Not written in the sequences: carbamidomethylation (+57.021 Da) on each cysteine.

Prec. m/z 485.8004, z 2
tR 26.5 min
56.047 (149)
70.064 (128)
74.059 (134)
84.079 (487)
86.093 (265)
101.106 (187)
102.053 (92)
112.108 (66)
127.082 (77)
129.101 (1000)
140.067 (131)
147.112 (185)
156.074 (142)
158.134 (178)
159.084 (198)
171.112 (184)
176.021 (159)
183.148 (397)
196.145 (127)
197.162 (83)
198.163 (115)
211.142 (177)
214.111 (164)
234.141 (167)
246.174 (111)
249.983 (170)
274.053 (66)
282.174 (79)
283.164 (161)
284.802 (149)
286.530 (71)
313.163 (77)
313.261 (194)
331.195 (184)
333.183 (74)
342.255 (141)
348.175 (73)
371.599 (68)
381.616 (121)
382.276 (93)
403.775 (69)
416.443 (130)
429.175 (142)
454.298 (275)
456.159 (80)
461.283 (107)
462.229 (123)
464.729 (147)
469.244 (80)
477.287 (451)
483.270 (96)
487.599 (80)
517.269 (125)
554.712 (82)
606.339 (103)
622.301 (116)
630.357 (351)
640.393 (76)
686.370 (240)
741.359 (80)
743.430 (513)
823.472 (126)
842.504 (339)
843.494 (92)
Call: KVIIS[+27.9949]APSK
P(correct): 85%
Other candidates: nothing close
Mods: formylation on S5; Formula: C44H79N11O13; Calculated mass: 969.5859 Da; Error: +0.4 ppm; Matched intensity: 42%; Bond coverage: 7 of 8; Observed mass: 969.586 Da; Residues whose order the peaks leave open: S5-A6
Interpreted peaks: 70.06 imm P | 84.08 imm K-NH3 | 101.11 a1 | 129.10 y1-H2O | 147.11 y1 | 211.14 b2-NH3 | 234.14 y2 | 313.26 a3 | 331.20 y3 | 477.29 parent-NH3^2 | 517.27 y5 | 630.36 y6 | 640.39 b6 | 743.43 y7 | 842.50 y8

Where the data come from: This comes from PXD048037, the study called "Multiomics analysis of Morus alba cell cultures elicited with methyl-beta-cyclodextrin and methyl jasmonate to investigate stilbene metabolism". The biological source of the sample is Morus alba. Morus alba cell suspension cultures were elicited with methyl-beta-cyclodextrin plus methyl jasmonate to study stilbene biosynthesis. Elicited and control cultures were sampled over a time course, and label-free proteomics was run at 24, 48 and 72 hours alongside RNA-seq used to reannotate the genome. Sample conditions: material: suspension culture cells; extract: total protein, phenol extraction, tryptic digest. Proteins were cut into peptides with trypsin. Peptides were fragmented with CID and the spectra were recorded on 6550 iFunnel Q-TOF LC/MS.